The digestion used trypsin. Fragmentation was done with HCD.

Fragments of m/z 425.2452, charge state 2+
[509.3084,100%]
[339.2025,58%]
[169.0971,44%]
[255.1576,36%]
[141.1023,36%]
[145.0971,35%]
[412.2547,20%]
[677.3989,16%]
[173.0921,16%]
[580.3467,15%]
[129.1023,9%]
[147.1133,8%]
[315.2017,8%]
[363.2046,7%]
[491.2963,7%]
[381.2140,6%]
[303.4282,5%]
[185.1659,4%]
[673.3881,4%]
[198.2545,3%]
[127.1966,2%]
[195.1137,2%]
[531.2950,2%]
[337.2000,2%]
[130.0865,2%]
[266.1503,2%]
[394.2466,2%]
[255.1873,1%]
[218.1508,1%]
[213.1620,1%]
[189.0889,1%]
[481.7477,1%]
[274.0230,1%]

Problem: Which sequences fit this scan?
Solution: TAPAPPPAK (confidence 99%)

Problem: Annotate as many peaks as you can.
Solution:
| m/z | ion |
|---|---|
| 509.3084 | y_5 |
| 339.2025 | y_7^2+ |
| 169.0971 | int. AP |
| 255.1576 | y_5^2+ |
| 141.1023 | int. AP-CO |
| 145.0971 | a_2 |
| 412.2547 | y_4 |
| 677.3989 | y_7 |
| 173.0921 | b_2 |
| 580.3467 | y_6 |
| 129.1023 | y_1-H2O |
| 147.1133 | y_1 |
| 315.2017 | y_3 |
| 363.2046 | int. PAPP |
| 195.1137 | int. PP |
| 531.2950 | int. PAPPPA |
| 130.0865 | y_1-NH3 |
| 266.1503 | int. PAP |
| 394.2466 | y_4-H2O |
| 218.1508 | y_2 |

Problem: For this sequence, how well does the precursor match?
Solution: The calculated m/z equals 425.2451; accordingly, the error equals +0.3 ppm.